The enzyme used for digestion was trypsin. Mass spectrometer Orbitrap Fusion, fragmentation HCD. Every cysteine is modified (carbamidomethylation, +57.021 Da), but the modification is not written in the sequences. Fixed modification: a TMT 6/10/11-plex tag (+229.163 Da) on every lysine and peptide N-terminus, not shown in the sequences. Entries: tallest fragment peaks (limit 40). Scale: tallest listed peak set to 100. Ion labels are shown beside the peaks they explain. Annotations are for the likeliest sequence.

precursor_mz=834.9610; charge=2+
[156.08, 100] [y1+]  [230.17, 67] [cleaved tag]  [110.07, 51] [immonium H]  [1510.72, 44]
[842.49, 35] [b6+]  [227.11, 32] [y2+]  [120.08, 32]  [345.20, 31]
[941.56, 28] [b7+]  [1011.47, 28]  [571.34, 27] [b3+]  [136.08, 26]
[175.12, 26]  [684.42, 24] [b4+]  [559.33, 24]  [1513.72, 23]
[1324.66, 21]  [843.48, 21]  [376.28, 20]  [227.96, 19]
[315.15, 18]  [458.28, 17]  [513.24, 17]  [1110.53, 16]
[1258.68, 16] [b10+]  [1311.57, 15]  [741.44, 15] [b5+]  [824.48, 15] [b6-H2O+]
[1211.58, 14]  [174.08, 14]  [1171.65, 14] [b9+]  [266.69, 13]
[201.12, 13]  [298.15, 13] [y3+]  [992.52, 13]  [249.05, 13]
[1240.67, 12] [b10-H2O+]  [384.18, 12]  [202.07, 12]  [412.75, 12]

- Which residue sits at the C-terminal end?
  H (histidine).

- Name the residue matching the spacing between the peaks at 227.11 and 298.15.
  The difference is 71.04, which corresponds to alanine (A), residue mass 71.04.

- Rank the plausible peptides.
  {"VNQIGTVTESIAAH": "confident"}